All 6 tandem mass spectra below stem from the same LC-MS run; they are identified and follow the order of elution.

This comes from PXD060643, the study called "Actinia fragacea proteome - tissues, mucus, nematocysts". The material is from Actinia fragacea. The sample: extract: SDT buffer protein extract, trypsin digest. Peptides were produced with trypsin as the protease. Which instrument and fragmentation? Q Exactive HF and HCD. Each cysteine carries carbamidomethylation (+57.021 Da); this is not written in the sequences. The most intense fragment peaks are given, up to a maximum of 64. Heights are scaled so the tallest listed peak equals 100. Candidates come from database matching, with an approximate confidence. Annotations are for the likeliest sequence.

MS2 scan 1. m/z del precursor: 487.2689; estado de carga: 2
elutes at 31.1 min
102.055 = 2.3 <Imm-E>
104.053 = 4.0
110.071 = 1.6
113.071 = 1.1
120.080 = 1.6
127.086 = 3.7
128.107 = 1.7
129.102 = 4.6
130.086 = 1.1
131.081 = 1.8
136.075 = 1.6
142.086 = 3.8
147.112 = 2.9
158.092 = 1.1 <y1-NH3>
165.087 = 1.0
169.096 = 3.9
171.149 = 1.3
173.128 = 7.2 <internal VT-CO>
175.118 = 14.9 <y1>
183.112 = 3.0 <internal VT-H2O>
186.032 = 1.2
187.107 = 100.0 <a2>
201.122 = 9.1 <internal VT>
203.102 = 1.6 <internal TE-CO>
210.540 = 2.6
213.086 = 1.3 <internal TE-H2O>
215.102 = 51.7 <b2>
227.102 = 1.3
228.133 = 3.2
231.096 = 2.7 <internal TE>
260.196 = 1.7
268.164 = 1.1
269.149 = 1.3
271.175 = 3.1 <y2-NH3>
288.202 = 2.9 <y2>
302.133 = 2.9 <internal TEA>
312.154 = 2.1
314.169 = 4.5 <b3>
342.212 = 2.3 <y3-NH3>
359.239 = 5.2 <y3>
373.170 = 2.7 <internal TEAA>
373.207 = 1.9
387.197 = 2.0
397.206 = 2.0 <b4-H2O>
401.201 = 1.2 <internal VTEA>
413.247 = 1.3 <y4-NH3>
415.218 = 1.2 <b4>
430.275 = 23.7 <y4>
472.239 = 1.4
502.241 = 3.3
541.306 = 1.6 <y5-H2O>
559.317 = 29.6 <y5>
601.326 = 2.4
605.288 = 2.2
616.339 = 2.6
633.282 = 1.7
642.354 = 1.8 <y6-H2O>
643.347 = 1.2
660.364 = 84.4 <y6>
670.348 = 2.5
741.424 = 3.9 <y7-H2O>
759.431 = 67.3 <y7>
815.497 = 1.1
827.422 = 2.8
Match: DVVTEAAIR
ID confidence: secure
Alternative assignments: none found
Elemental formula: C41H72N12O15

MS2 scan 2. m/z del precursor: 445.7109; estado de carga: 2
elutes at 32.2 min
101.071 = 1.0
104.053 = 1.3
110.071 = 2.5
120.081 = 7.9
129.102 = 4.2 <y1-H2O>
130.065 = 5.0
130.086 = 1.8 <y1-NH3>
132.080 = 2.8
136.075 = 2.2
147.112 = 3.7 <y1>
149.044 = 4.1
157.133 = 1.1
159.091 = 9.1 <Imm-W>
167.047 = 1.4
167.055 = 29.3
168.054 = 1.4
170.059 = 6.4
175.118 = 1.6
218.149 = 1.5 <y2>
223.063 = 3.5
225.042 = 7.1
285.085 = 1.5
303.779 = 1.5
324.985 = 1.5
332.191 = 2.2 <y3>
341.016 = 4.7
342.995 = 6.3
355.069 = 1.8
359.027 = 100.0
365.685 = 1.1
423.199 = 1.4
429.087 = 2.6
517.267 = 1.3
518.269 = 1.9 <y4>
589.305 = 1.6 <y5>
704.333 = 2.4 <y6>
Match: WDAWNAK
ID confidence: probable
Alternative assignments: none found
Elemental formula: C42H55N11O11

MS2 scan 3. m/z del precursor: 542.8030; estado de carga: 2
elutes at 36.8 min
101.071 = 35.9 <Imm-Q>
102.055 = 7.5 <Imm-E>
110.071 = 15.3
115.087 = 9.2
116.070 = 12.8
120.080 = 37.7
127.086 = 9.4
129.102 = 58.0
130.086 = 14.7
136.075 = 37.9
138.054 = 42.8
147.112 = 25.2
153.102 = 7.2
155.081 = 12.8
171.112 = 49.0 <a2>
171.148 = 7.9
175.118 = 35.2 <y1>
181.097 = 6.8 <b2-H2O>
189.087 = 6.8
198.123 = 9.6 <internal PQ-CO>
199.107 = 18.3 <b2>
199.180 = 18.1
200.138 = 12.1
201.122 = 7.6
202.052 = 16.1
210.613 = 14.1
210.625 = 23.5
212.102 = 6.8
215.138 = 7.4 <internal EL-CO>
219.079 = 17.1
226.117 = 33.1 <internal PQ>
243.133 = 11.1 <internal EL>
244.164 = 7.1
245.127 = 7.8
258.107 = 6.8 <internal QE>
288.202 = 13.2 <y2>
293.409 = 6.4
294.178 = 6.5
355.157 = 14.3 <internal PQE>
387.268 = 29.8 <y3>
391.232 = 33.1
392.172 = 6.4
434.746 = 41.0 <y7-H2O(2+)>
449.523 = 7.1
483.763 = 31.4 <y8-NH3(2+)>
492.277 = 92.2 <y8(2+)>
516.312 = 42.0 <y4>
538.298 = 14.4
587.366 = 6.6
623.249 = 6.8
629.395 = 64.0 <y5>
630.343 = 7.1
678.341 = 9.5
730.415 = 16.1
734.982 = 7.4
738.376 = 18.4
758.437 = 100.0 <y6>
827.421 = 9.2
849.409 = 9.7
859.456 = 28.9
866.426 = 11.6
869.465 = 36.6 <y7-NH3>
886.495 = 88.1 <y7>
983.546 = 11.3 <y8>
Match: TPQELEVLR
ID confidence: secure
Alternative assignments: none found
Elemental formula: C47H81N13O16

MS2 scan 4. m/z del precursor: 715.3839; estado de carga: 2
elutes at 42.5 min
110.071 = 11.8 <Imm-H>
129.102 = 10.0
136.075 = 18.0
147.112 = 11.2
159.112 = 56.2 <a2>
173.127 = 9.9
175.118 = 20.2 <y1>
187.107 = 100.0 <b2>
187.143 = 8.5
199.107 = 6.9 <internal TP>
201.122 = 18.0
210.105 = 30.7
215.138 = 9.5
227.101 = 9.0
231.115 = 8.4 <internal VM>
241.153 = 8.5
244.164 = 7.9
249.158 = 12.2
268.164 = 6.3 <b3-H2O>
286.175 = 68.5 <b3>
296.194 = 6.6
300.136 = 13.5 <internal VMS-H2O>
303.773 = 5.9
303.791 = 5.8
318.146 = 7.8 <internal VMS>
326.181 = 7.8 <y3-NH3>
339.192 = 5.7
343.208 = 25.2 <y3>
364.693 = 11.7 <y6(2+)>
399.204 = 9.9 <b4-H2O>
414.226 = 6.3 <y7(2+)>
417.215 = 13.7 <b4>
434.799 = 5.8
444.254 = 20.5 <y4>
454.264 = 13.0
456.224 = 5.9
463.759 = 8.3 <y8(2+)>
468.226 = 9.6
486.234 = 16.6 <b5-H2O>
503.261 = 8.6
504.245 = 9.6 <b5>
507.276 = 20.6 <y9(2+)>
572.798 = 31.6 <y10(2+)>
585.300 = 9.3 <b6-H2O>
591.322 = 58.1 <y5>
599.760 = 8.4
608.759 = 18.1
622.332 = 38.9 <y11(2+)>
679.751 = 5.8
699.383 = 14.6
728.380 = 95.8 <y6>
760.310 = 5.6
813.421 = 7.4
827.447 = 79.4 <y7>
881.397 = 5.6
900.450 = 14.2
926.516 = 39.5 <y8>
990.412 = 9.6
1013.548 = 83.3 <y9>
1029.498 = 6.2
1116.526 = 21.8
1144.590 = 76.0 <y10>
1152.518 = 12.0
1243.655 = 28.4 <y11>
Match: SVVMSVVHFTPAR
ID confidence: secure
Alternative assignments: none found
Elemental formula: C64H104N18O17S

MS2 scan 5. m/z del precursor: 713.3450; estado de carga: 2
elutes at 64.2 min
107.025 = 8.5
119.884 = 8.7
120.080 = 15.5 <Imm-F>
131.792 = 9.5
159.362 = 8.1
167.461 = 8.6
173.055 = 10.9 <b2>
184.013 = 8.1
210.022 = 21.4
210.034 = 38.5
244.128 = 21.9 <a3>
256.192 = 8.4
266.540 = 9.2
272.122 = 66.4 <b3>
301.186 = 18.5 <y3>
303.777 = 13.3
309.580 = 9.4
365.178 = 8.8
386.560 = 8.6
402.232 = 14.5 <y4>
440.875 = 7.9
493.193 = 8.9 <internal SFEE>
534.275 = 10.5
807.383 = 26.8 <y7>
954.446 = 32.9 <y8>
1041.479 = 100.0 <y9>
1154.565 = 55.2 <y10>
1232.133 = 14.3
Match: DGVISFEEFTGPK
ID confidence: secure
Alternative assignments: none found
Elemental formula: C65H96N14O22

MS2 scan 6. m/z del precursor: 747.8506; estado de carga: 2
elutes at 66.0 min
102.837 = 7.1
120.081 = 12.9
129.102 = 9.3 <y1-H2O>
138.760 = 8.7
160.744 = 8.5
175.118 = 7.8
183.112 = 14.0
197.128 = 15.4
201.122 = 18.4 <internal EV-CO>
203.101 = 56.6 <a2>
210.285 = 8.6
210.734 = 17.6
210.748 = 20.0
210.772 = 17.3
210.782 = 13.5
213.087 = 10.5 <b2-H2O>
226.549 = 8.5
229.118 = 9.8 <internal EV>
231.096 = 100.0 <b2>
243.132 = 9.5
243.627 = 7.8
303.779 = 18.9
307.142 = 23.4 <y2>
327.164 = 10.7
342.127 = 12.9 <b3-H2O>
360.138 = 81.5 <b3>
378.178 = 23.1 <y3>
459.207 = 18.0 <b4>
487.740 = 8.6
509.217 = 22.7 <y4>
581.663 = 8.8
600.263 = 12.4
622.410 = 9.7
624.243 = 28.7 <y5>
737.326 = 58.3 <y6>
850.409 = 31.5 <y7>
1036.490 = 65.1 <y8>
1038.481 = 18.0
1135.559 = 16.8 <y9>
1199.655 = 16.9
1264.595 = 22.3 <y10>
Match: TEEVWLLDMACK
ID confidence: secure
Alternative assignments: none found
Elemental formula: C65H103N15O21S2